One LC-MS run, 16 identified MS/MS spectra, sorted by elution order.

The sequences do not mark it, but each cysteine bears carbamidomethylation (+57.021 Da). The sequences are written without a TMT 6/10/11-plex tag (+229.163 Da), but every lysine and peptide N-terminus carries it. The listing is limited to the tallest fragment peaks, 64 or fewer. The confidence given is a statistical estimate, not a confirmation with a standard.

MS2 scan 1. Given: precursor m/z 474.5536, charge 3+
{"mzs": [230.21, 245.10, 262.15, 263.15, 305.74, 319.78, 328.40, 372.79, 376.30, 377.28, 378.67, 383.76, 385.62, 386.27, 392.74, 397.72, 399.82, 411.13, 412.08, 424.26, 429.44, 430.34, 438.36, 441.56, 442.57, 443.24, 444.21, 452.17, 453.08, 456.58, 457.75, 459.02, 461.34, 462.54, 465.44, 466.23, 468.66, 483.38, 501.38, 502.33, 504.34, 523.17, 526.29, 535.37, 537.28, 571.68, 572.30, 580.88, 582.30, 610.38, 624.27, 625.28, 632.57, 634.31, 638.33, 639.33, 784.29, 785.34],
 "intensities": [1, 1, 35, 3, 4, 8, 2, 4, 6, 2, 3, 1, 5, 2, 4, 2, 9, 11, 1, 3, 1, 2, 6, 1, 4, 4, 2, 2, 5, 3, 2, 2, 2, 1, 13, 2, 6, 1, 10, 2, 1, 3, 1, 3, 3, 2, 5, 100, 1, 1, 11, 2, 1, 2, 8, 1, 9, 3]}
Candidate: LSAHCSCDSR - 0.99
Fragment assignments: 262.15: y2, 537.28: y4, 624.27: y5, 784.29: y6, 392.74: y6++, 501.38: b3, 638.33: b4, 399.82: b5++, 443.24: b6++, 580.88: b8++, 502.33: b3 13C, 625.28: y5 13C, 639.33: b4 13C, 785.34: y6 13C

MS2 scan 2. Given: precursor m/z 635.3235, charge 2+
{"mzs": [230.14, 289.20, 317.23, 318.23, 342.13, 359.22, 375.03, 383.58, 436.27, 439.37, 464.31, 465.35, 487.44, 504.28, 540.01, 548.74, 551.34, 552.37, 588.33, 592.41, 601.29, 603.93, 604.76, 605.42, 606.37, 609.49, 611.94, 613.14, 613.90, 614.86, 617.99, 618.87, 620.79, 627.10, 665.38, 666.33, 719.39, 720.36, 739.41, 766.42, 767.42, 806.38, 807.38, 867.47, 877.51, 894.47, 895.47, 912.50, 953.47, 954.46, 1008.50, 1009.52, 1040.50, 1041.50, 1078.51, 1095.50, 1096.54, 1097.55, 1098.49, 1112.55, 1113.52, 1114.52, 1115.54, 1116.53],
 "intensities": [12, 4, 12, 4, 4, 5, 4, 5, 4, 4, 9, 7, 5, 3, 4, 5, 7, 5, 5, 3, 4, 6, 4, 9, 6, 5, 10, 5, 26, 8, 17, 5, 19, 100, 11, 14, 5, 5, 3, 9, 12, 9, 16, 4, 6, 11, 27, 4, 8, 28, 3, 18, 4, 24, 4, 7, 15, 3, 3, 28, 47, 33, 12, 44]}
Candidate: SFSNTQNSR - 0.99
Fragment assignments: 504.28: y4, 605.42: y5, 719.39: y6, 806.38: y7, 953.47: y8, 317.23: b1, 464.31: b2, 551.34: b3, 665.38: b4, 766.42: b5, 894.47: b6, 1008.50: b7, 1095.50: b8, 359.22: y3-NH3, 588.33: y5-NH3, 877.51: b6-NH3, 1078.51: b8-NH3, 289.20: a1, 436.27: a2

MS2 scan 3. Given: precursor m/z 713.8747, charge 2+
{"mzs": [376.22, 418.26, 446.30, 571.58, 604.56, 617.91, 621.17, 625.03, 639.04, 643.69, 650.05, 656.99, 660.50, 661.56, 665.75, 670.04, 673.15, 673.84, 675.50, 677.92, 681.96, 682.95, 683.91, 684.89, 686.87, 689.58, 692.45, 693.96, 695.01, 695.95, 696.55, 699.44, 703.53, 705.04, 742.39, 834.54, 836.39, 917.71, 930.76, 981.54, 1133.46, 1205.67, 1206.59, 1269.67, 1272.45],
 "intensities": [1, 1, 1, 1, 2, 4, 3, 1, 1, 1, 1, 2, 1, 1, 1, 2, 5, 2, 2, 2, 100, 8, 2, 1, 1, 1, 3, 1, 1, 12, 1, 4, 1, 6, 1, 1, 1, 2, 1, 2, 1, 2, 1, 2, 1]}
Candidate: SEM(+15.99)NVNMK - 0.90
Fragment assignments: 621.17: y3, 705.04: precursor-H2O++

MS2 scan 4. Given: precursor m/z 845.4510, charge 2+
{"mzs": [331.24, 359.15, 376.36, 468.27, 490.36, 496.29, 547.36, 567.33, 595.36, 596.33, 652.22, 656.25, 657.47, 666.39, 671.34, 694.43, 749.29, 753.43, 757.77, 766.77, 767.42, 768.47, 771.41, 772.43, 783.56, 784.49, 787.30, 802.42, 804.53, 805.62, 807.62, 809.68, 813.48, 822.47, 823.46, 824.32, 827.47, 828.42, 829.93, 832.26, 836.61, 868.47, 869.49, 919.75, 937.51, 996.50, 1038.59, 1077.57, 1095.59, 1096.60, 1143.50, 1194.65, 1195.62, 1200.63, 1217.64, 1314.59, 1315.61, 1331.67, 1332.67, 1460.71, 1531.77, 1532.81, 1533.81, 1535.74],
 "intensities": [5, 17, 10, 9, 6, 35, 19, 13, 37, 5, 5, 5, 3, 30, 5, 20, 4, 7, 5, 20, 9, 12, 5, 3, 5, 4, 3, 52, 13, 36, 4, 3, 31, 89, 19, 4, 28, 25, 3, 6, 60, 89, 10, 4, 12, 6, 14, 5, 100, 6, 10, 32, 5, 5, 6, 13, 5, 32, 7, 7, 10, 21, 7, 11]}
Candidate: EHVGTDQFGNK - 0.99
Fragment assignments: 376.36: y1, 490.36: y2, 547.36: y3, 694.43: y4, 822.47: y5, 937.51: y6, 1038.59: y7, 1095.59: y8, 1194.65: y9, 1331.67: y10, 666.39: y10++, 359.15: b1, 496.29: b2, 595.36: b3, 753.43: b5, 868.47: b6, 996.50: b7, 1143.50: b8, 1200.63: b9, 1314.59: b10, 1077.57: y8-H2O, 331.24: a1, 468.27: a2, 567.33: a3, 836.61: precursor-H2O++, 596.33: b3 13C, 823.46: y5 13C, 869.49: b6 13C, 1096.60: y8 13C, 1195.62: y9 13C, 1315.61: b10 13C, 1332.67: y10 13C

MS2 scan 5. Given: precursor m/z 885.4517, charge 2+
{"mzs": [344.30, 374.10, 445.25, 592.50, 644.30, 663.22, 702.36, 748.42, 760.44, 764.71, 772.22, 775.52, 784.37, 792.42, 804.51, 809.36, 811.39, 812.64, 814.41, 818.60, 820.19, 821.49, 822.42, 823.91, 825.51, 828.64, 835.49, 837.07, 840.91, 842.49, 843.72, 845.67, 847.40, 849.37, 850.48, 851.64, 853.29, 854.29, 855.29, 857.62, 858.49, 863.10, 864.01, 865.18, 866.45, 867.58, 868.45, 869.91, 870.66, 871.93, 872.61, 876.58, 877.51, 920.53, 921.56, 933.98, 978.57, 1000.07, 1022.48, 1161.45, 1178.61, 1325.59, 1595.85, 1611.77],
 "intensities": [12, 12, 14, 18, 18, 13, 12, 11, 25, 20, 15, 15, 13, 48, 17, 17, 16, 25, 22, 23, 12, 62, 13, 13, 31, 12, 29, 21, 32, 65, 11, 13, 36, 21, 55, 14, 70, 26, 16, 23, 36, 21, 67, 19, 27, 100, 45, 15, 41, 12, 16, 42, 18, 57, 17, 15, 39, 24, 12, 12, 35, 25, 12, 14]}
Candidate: NTFAEQPSTVGYAR - 0.99
Fragment assignments: 850.48: y8, 978.57: y9, 1178.61: y11, 1325.59: y12, 344.30: b1, 445.25: b2, 592.50: b3, 792.42: b5, 920.53: b6, 1595.85: b13, 775.52: b5-NH3, 876.58: precursor-H2O++, 851.64: y8 13C, 921.56: b6 13C

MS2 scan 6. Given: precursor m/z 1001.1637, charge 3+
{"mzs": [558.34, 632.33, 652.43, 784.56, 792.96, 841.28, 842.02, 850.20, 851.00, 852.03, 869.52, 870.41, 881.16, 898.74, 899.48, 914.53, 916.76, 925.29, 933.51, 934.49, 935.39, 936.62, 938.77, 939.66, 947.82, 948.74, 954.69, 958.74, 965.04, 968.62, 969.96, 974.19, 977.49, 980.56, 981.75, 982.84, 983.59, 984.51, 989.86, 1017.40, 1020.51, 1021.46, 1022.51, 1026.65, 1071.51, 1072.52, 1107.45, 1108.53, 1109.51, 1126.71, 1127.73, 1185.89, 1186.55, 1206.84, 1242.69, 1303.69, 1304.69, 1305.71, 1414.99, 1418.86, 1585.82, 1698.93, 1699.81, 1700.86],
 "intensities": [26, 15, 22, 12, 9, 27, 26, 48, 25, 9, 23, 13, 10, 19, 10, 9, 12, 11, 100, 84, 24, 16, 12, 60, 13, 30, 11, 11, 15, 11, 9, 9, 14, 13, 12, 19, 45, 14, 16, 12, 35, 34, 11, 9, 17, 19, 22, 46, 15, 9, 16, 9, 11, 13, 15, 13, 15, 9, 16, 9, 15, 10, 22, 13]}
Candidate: SQLPTLEQDGGTQNPVSSPGM(+15.99)SQELR - 0.90
Fragment assignments: 632.33: y5, 933.51: y8, 1020.51: y9, 1107.45: y10, 1303.69: y12, 652.43: y12++, 881.16: y17++, 558.34: b3, 869.52: b6, 1126.71: b8, 792.96: b13++, 1698.93: b14, 850.20: b14++, 898.74: b15++, 1185.89: b21++, 980.56: b7-H2O, 1108.53: b8-H2O, 870.41: b6 13C, 1109.51: b8-H2O 13C

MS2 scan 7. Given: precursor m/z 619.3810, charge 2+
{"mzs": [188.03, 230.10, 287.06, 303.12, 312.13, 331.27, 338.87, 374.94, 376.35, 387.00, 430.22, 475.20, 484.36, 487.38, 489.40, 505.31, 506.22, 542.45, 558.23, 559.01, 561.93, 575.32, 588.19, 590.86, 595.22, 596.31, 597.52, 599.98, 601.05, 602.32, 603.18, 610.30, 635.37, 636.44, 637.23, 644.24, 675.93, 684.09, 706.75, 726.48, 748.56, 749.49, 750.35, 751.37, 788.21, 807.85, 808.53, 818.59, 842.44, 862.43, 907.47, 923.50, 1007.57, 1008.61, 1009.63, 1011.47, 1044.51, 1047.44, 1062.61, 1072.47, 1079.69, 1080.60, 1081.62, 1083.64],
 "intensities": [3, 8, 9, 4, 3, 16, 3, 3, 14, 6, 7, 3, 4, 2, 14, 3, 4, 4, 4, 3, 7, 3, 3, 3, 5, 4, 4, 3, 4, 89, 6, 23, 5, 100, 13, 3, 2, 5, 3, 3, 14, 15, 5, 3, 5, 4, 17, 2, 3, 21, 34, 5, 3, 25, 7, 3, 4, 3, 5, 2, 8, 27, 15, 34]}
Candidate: TVGDFLK - 0.99
Fragment assignments: 376.35: y1, 489.40: y2, 636.44: y3, 808.53: y5, 907.47: y6, 331.27: b1, 430.22: b2, 487.38: b3, 602.32: b4, 749.49: b5, 862.43: b6, 610.30: precursor-H2O++, 603.18: b4 13C, 750.35: b5 13C

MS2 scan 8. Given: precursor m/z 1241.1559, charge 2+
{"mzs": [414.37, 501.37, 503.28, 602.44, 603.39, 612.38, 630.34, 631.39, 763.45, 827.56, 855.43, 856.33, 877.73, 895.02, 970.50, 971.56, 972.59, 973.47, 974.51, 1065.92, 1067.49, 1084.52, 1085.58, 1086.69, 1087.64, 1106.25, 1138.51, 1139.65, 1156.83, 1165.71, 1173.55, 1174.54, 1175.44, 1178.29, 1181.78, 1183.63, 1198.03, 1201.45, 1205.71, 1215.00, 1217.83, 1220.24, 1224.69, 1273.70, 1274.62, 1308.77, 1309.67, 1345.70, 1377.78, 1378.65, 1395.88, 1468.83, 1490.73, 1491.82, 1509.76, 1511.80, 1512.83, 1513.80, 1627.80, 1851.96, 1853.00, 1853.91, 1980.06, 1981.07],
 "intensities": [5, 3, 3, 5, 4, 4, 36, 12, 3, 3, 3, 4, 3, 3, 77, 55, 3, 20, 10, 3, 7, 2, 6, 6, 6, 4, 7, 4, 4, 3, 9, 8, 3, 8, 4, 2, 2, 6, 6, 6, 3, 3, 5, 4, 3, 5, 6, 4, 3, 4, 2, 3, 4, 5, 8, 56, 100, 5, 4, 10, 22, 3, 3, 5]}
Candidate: LASEPQDPAAVSLPTSSVPETR - 0.99
Fragment assignments: 973.47: y9, 1086.69: y10, 1173.55: y11, 1511.80: y15, 1851.96: y18, 1981.07: y19, 414.37: b2, 501.37: b3, 630.34: b4, 855.43: b6, 970.50: b7, 1067.49: b8, 1138.51: b9, 1308.77: b11, 1395.88: b12, 1980.06: b18, 612.38: b4-H2O, 1377.78: b12-H2O, 1378.65: b12-NH3, 1490.73: b13-H2O, 1491.82: b13-NH3, 602.44: a4, 827.56: a6, 1181.78: a10, 1853.00: a17, 631.39: b4 13C, 971.56: b7 13C, 974.51: y9 13C, 1139.65: b9 13C, 1174.54: y11 13C

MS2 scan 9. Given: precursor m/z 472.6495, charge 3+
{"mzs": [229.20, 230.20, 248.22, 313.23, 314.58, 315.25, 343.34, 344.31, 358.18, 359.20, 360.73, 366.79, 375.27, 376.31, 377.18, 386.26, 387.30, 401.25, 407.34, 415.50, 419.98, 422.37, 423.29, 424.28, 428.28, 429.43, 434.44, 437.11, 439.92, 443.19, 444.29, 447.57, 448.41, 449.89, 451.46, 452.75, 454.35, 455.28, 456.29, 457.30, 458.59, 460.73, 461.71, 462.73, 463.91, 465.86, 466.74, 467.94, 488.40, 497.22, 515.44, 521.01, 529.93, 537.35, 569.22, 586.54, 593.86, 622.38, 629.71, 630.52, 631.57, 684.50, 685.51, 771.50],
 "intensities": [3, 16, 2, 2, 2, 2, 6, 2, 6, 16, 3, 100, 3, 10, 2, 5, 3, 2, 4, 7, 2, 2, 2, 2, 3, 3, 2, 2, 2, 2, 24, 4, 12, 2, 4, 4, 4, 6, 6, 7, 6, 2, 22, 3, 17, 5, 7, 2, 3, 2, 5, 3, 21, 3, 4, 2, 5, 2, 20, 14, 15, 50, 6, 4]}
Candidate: LLLDSLRK - 0.95
Fragment assignments: 376.31: y1, 366.79: y4++, 343.34: b1, 456.29: b2, 684.50: b4, 771.50: b5, 359.20: y1-NH3, 377.18: y1 13C, 685.51: b4 13C

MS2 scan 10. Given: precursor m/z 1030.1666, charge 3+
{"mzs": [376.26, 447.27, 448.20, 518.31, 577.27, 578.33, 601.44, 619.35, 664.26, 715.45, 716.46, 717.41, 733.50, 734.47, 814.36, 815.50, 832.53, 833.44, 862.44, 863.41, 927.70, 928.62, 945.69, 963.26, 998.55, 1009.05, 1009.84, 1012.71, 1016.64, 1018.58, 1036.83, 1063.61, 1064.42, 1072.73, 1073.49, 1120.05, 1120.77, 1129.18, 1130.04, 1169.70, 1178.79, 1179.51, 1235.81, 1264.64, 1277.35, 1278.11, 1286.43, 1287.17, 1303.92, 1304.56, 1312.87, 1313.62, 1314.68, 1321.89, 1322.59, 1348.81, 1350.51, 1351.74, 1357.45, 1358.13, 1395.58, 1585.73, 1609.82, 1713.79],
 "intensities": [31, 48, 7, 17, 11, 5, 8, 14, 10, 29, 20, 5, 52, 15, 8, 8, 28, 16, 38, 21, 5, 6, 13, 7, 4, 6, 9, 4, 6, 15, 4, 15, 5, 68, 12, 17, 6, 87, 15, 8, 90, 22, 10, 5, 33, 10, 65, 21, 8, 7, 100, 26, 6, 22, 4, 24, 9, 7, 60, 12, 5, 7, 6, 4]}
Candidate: MSESPTPCSGSSFEETEALVNTAAK - 0.99
Fragment assignments: 376.26: y1, 447.27: y2, 518.31: y3, 619.35: y4, 733.50: y5, 832.53: y6, 945.69: y7, 1016.64: y8, 577.27: b3, 664.26: b4, 862.44: b6, 1350.51: b11, 1713.79: b14, 1036.83: b17++, 1072.73: b18++, 1129.18: b19++, 1178.79: b20++, 1235.81: b21++, 1286.43: b22++, 1321.89: b23++, 1357.45: b24++, 601.44: y4-H2O, 715.45: y5-H2O, 815.50: y6-NH3, 927.70: y7-H2O, 928.62: y7-NH3, 998.55: y8-H2O, 1063.61: b18-H2O++, 1120.05: b19-H2O++, 1169.70: b20-H2O++, 1277.35: b22-H2O++, 1322.59: a11, 1312.87: b23-H2O++ or y23-NH3++, 578.33: b3 13C, 734.47: y5 13C, 833.44: y6 13C, 863.41: b6 13C

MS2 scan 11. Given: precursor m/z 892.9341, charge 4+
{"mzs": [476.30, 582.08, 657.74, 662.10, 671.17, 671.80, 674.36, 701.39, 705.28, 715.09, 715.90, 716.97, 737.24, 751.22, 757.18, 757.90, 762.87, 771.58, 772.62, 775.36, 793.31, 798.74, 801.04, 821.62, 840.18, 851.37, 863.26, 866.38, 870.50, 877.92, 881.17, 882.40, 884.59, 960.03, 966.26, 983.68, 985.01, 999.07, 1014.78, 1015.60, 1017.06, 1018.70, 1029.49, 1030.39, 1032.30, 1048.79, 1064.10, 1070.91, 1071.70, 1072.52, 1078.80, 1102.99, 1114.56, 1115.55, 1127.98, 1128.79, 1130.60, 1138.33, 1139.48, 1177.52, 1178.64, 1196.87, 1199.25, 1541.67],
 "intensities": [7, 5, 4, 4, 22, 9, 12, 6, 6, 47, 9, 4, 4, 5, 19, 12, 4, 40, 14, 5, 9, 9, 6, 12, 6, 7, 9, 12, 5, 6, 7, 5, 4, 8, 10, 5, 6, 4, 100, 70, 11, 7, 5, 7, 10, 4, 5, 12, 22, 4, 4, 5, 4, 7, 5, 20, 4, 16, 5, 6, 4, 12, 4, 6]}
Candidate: MDVVGTGQCHNIPCEEGDKLQLFCFR - 0.99
Fragment assignments: 870.50: y6, 983.68: y7, 757.18: y10++, 821.62: y11++, 966.26: y13++, 1014.78: y14++, 1070.91: y15++, 1127.98: y16++, 1196.87: y17++, 476.30: b2, 674.36: b4, 1177.52: b9, 715.09: b11++, 1541.67: b12, 771.58: b12++, 1178.64: b9 13C

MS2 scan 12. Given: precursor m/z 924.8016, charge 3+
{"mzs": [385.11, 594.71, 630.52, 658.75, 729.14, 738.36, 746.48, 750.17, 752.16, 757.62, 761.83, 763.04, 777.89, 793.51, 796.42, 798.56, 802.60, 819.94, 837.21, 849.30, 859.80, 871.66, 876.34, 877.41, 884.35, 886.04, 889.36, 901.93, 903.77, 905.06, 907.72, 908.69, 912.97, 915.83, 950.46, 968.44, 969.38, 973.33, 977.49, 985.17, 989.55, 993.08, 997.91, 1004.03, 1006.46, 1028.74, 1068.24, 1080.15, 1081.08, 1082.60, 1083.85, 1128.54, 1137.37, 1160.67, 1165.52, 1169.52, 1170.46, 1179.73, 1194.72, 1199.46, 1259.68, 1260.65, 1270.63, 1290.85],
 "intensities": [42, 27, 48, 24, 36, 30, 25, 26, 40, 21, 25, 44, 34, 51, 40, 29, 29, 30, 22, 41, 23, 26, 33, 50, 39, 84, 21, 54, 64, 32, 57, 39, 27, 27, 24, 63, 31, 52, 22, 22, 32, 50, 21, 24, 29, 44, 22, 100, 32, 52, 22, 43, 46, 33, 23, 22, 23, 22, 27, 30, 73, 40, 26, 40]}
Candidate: SGNLLETSEVGWTSNPEELDPIR - 0.90
Fragment assignments: 385.11: y3, 968.44: y8, 1082.60: y9, 1169.52: y10, 1270.63: y11, 729.14: y12++, 757.62: y13++, 1160.67: b9, 1259.68: b10, 658.75: b11++, 752.16: b12++, 802.60: b13++, 1137.37: b19++, 1194.72: b20++, 950.46: y8-H2O, 793.51: b13-H2O++, 1290.85: b22-H2O++, 871.66: y15++ or y7, 969.38: y8 13C, 1260.65: b10 13C

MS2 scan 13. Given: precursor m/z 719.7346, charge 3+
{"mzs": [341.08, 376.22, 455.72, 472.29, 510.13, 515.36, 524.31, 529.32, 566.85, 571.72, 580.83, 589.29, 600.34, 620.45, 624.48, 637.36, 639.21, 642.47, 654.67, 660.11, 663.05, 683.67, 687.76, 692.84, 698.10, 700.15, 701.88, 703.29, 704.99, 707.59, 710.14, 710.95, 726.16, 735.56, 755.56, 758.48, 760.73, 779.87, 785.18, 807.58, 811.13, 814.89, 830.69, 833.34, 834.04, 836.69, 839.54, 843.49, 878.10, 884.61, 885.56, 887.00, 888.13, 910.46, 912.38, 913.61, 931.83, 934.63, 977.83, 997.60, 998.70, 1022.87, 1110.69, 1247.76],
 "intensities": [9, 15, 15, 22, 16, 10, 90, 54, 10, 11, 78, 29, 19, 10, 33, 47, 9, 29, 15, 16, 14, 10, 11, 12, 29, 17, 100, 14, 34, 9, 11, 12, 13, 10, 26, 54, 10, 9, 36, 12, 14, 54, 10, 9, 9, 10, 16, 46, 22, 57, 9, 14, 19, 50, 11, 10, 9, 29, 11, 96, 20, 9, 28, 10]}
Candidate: DEDHIAHIIELLGSIPR - 0.99
Fragment assignments: 472.29: y4, 529.32: y5, 642.47: y6, 755.56: y7, 884.61: y8, 997.60: y9, 1110.69: y10, 1247.76: y11, 624.48: y11++, 660.11: y12++, 785.18: y14++, 589.29: b3, 839.54: b5, 910.46: b6, 455.72: b6++, 524.31: b7++, 580.83: b8++, 637.36: b9++, 701.88: b10++, 758.48: b11++, 814.89: b12++, 843.49: b13++, 887.00: b14++, 692.84: b10-H2O++, 878.10: b14-H2O++, 934.63: b15-H2O++, 885.56: y8 13C, 998.70: y9 13C

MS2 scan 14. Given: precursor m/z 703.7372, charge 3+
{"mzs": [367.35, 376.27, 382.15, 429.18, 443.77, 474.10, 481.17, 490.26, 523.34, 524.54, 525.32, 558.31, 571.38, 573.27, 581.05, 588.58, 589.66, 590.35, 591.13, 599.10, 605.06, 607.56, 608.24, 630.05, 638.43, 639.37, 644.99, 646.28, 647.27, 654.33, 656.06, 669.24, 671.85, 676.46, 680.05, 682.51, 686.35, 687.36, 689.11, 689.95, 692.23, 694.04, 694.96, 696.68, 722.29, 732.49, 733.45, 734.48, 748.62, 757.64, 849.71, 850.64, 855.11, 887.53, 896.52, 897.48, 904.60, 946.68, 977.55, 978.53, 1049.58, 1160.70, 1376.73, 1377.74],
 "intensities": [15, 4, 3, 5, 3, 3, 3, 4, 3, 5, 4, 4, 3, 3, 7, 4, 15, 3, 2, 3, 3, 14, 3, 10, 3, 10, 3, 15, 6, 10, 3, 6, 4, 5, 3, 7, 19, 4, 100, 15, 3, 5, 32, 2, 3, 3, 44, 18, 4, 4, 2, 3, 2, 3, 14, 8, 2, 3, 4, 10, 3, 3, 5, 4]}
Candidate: YGFLWPGLNVPLM(+15.99)K - 0.90
Fragment assignments: 376.27: y1, 523.34: y2, 733.45: y4, 367.35: y4++, 946.68: y6, 607.56: y9++, 896.52: b5, 639.37: b9++, 1376.73: b10, 689.11: b10++, 734.48: y4 13C, 897.48: b5 13C, 1377.74: b10 13C

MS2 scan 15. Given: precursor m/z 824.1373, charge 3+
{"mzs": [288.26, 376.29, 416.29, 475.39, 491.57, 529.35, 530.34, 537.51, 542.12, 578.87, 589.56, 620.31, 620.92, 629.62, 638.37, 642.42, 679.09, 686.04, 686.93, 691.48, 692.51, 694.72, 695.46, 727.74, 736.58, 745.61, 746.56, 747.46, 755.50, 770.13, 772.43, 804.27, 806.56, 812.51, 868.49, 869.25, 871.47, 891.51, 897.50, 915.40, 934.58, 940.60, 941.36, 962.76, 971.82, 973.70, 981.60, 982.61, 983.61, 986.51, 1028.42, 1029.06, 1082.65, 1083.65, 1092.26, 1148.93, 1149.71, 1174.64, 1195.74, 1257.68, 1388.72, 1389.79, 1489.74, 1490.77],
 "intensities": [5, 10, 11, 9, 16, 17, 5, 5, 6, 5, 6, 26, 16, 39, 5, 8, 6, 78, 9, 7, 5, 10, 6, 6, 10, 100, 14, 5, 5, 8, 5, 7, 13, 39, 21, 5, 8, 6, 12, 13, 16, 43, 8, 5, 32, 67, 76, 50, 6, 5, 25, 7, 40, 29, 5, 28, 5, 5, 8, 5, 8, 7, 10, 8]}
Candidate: LGSLGDVDSTTLTPELLLQIR - 0.99
Fragment assignments: 288.26: y2, 416.29: y3, 529.35: y4, 642.42: y5, 755.50: y6, 981.60: y8, 491.57: y8++, 1082.65: y9, 542.12: y9++, 1195.74: y10, 772.43: b6, 871.47: b7, 986.51: b8, 1174.64: b10, 638.37: b11++, 1388.72: b12, 694.72: b12++, 1489.74: b13, 745.61: b13++, 915.40: b16++, 971.82: b17++, 1028.42: b18++, 1092.26: b19++, 1148.93: b20++, 589.56: y10-H2O++, 578.87: b10-H2O++, 1257.68: b11-H2O, 629.62: b11-H2O++, 686.04: b12-H2O++, 736.58: b13-H2O++, 962.76: b17-H2O++, 530.34: y4 13C, 982.61: y8 13C, 1083.65: y9 13C, 1389.79: b12 13C, 1490.77: b13 13C

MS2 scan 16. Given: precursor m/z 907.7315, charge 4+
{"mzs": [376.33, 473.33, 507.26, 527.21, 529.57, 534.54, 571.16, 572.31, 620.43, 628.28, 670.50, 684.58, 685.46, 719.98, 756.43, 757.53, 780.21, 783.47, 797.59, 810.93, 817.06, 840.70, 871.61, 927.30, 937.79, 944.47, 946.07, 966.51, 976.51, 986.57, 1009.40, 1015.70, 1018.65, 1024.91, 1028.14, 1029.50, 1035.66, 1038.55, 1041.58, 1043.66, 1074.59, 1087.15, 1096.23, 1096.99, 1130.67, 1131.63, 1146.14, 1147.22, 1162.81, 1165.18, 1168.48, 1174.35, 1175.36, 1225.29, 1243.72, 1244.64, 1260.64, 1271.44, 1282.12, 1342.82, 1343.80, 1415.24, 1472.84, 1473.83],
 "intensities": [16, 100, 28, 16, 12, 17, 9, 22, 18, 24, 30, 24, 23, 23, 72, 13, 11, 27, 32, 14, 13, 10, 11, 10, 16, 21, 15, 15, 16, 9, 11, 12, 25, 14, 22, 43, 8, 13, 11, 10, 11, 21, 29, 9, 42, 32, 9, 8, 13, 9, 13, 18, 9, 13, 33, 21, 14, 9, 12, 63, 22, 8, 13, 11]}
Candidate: DALVQPLTSQGVDGVQDVVALMDTYYLMK - 0.90
Fragment assignments: 376.33: y1, 507.26: y2, 620.43: y3, 783.47: y4, 1009.40: y15++, 628.28: b4, 756.43: b5, 966.51: b7, 1282.12: b23-H2O++, 757.53: b5 13C

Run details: Sample: Homo sapiens. For digestion, trypsin was used. Fragment spectra were generated by CID and measured on Orbitrap Fusion Lumos. Fragments were measured at unit resolution, so match them within 0.5 m/z.